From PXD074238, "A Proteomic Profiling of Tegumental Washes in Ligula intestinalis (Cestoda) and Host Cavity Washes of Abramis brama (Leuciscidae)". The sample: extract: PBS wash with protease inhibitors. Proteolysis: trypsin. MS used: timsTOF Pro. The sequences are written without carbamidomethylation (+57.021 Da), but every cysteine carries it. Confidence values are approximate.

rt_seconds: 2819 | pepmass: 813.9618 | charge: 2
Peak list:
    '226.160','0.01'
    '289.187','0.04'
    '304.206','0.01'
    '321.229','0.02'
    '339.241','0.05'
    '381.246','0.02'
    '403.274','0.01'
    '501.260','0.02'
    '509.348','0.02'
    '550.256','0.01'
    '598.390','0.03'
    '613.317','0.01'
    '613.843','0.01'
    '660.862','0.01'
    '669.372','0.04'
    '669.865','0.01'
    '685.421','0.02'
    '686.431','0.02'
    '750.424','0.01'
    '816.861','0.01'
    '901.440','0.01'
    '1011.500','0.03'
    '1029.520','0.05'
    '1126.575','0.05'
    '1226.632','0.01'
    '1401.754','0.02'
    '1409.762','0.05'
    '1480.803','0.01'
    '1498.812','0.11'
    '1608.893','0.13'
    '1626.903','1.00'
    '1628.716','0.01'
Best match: KPIGLCCISPVLAAK
Certainty: 99%
Modified residues: only the fixed ones
Chemical formula: C72H127N19O19S2
Explained intensity: 85%
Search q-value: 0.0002
Precursor neutral mass: 1625.909 Da
Order not shown by the fragments: G4-L5, C7-I8
Marked peaks: [(289.187, "y3"), (598.390, "y6"), (685.421, "y7"), (1401.754, "y13"), (1498.812, "y14"), (339.241, "b3"), (509.348, "b5"), (669.372, "b6"), (1029.520, "b9"), (1126.575, "b10"), (613.317, "b11^2"), (669.865, "b12^2"), (1409.762, "b13"), (1480.803, "b14"), (321.229, "b3-18"), (1011.500, "b9-18"), (660.862, "b12-18^2"), (1626.903, "precursor"), (381.246, "int(PIGL)")]